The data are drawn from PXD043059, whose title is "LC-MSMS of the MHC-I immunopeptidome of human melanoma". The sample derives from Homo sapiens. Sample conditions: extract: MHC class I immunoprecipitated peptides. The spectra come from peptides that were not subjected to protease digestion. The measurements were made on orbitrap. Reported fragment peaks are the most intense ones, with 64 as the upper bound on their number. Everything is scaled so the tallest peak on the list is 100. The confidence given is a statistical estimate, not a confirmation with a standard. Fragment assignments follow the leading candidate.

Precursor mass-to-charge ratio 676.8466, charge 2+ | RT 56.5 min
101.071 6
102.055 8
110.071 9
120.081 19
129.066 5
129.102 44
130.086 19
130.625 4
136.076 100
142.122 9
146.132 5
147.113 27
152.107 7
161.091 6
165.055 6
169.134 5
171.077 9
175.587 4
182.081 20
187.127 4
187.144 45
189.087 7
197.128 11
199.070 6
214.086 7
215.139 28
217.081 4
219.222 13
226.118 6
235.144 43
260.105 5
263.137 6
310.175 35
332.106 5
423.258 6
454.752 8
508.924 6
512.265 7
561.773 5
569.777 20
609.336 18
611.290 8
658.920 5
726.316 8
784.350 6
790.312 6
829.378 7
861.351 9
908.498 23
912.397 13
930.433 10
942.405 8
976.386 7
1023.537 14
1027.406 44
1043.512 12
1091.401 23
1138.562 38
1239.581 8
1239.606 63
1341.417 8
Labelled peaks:
mz,ion
147.113,y1
310.175,y2
423.258,y3
609.336,y4
908.498,y7
454.752,y7++
1023.537,y8
512.265,y8++
1138.562,y9
569.777,y9++
1239.606,y10
215.139,b2
930.433,b8
1043.512,b9
129.102,y1-H2O
130.086,y1-NH3
611.290,y10-H2O++
197.128,b2-H2O
187.144,a2
189.087,int TD-CO
199.070,int TD-H2O
217.081,int TD
332.106,int TDD
136.076,Y immonium
Match: LTDDGNKWLYK (99%)
Modified residues: none; Chemical formula: C62H93N15O19; Intensity explained: 60%; Cleavages seen: 8 of 10; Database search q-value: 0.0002; Order not fixed by the main ion series: G5-K7